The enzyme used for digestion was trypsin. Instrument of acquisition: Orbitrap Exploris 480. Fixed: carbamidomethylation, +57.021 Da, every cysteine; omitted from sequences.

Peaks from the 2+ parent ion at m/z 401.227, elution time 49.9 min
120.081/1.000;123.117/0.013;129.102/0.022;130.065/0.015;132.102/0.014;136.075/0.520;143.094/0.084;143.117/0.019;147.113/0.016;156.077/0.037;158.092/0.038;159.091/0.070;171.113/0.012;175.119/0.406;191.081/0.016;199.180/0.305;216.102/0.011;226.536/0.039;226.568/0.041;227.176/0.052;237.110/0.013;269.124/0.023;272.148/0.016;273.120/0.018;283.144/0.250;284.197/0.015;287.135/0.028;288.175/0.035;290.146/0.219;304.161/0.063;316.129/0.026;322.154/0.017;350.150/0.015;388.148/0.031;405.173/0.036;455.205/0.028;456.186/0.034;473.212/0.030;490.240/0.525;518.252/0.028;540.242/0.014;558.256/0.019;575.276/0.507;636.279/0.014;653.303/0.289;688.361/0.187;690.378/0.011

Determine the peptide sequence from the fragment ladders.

A precursor at m/z 401.227 with charge 2+ means a neutral mass of 800.439 Da.

y series from the C-terminal end, starting value H2O + H+ (19.018):
y1 175.119: +156.101 = R
y2 290.146: +115.027 = D
y3 405.173: +115.027 = D
y4 518.252: +113.079 = L/I
y5 575.276: +57.024 = G
y6 688.361: +113.085 = L/I
MH+ - last y ion: 113.09 = L/I

b series read N-terminus first; origin at a proton (1.007):
b2 227.176: +226.169 = maybe L/I + L/I
b3 284.197: +57.021 = G

It matches ILGIDDR, which is 800.439 Da by calculation. The masses do not tell L from I, so that choice is not read from the ladders.

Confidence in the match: 0.99
Ions assigned: {"y1-NH3": 158.09, "y1": 175.12, "a2": 199.18, "b2": 227.18, "y2-NH3": 273.12, "b3": 284.20, "y2": 290.15, "y3-NH3": 388.15, "y3": 405.17, "y4": 518.25, "y5-NH3": 558.26, "y5": 575.28, "y6": 688.36}